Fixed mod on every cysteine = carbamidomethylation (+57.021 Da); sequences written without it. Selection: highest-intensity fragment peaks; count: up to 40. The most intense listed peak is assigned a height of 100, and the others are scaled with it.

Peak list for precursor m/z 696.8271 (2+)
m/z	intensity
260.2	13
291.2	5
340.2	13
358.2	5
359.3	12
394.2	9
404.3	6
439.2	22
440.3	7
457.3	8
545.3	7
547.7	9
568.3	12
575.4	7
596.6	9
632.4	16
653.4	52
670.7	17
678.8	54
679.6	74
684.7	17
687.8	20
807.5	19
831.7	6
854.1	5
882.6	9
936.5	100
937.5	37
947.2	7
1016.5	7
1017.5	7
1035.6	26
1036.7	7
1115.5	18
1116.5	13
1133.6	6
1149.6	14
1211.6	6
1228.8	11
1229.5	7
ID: (ac)-SNNVEM(ox)DWVLK
Confidence: 0.30
Alternative assignments: none in contention
Annotated peaks: y7 = 936.5, y7 isotope = 937.5, y8 = 1035.6, b4-H2O = 439.2, p-H2O²⁺ = 687.8, y6 = 807.5, b9-H2O = 1115.5, y10²⁺ = 632.4, y9 = 1149.6, b3-H2O = 340.2, y2 = 260.2, y3 = 359.3, b5-H2O = 568.3, b4 = 457.3, b10-NH3 = 1229.5, y9²⁺ = 575.4, y4 = 545.3, b8-H2O = 1016.5, y8 isotope = 1036.7, b9 = 1133.6, y6²⁺ = 404.3, b3 = 358.2

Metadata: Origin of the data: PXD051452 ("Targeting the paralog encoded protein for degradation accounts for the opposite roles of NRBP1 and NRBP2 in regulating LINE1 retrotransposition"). Biological source: Homo sapiens. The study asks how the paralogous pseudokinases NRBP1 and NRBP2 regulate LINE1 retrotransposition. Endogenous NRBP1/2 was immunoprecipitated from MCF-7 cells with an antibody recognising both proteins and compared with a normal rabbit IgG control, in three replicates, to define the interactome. Recorded for this sample: strain: MCF-7; material: cells; extract: immunoprecipitate, in-gel trypsin digest. The digest was prepared with trypsin. Fragment m/z values are accurate only to about 0.5.